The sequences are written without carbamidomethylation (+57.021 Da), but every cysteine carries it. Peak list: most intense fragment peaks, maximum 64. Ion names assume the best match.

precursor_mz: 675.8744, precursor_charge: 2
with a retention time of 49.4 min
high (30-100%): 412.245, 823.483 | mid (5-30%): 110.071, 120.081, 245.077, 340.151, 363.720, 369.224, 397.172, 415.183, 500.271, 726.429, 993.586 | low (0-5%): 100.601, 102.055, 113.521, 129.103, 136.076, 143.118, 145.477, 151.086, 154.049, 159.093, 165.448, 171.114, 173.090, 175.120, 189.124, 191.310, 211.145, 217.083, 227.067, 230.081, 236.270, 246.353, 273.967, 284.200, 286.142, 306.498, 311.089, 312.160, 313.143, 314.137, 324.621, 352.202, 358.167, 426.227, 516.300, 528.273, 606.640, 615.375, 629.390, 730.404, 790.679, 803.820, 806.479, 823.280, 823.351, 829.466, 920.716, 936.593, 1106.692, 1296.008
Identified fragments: y1+ at 175.120, y3+ at 369.224, y4+ at 516.300, y5+ at 629.390, y6+ at 726.429, y6++ at 363.720, y7+ at 823.483, y7++ at 412.245, y9+ at 993.586, y10+ at 1106.692, b2+ at 245.077, b3+ at 358.167, b4+ at 415.183, b5+ at 528.273, y3-NH3+ at 352.202, b2-H2O+ at 227.067, b3-H2O+ at 340.151, b4-H2O+ at 397.172, a1+ at 102.055, a2+ at 217.083, a5+ at 500.271, LG-CO internal at 143.118, LG internal at 171.114, LP internal at 211.145, LGL internal at 284.200, DLG internal at 286.142, F immonium at 120.081
Best hit: EDLGLPPLFPPR
ID confidence: 0.99
Chemical formula: C64H99N15O17
Bond coverage: 9 of 11
Protein match: Thyroglobulin (TG, P01266)
Position in protein: 968-979
Protein's organism: Homo sapiens

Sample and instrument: Organism of origin: Homo sapiens. The fragments were produced by HCD.